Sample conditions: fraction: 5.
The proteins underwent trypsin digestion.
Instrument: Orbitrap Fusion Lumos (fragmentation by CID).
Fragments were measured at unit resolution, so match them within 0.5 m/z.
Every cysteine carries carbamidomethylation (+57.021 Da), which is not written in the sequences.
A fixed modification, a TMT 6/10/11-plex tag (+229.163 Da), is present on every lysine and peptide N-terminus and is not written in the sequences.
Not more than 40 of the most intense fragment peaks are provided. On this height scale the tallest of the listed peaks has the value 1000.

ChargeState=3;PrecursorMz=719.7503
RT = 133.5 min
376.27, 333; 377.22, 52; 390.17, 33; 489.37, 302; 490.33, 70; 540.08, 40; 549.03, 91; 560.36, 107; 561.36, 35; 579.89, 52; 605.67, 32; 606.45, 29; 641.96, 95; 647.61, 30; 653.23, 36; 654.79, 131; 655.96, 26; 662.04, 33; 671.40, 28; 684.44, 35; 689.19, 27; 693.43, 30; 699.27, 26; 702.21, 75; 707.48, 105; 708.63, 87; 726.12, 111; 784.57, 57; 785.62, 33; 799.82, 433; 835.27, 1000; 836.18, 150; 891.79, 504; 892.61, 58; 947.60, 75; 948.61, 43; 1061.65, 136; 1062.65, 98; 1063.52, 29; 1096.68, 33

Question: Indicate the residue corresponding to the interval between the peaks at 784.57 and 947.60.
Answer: The residue mass of tyrosine (Y) is 163.06, which matches the gap of 163.03.

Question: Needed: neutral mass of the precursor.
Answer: Taking the proton mass 1.00728 off the m/z and then multiplying by 3 gives 2156.229 Da.

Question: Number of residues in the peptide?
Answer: 14 residues long.

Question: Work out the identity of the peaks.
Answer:
ion	m/z
y1	376.27
y2	489.37
y3	560.36
y4	707.48
y7	1096.68
y7 2+	549.03
b4	671.40
b5	784.57
b6	947.60
b7	1061.65
b8 2+	579.89
b10 2+	726.12
b11 2+	799.82
b12 2+	835.27
b13 2+	891.79
y1 isotope	377.22
y2 isotope	490.33
y3 isotope	561.36
b5 isotope	785.62
b6 isotope	948.61
b7 isotope	1062.65

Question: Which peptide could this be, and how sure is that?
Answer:
1. QVLTLYNPYEFALK, 99%

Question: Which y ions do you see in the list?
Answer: y1, y2, y3, y4 and y7.

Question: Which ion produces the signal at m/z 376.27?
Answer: The m/z 376.27 peak is y1, meaning the last residue (K), charge 1+.

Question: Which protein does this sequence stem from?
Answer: Motile sperm domain-containing protein 1 (MOSPD1, Q9UJG1), residues 36 to 49.